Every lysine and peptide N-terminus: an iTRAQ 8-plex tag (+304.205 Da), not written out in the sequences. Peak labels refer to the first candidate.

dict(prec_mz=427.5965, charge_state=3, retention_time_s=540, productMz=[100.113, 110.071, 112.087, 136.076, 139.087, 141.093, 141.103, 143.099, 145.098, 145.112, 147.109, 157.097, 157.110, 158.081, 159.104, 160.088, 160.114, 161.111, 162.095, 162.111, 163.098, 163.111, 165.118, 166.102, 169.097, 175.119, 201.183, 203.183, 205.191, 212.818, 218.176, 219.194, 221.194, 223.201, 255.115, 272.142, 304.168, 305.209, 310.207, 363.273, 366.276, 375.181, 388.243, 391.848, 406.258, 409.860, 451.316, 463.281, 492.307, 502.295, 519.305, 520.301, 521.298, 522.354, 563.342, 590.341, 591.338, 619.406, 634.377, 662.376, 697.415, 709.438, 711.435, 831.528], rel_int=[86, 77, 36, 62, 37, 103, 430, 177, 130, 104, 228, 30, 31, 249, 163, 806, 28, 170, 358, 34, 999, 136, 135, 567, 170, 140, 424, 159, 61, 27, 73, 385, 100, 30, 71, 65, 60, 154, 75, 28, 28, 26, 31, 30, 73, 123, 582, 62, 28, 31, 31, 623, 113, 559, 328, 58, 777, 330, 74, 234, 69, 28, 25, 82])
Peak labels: tag ion (305.209); y3++ (310.207); b1 (406.258); y1 (451.316); b2 (463.281); a3 (492.307); b3-H2O (502.295); b3 (520.301); y2 (522.354); a4 (563.342); b4 (591.338); y3 (619.406); a5 (634.377); b5 (662.376)
Sequence: TGGAAPAK
Match probability: 99%
Could also be: none
Error: -2.6 ppm
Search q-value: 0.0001
Organism: Acanthochromis polyacanthus
Observed mass: 1279.768 Da

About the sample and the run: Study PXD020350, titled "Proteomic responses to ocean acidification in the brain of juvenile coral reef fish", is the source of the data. The sample was taken from Acanthochromis polyacanthus. Sample details: material: whole brain; time: juvenile, 5 weeks old; extract: protein, tryptic peptides, SCX fractionated; mixed channels: control and elevated CO2 (short-term, long-term, inter-generational) for sensitive and tolerant parental phenotypes. The sample was digested using trypsin. Mass spectrometer: Q Exactive HF.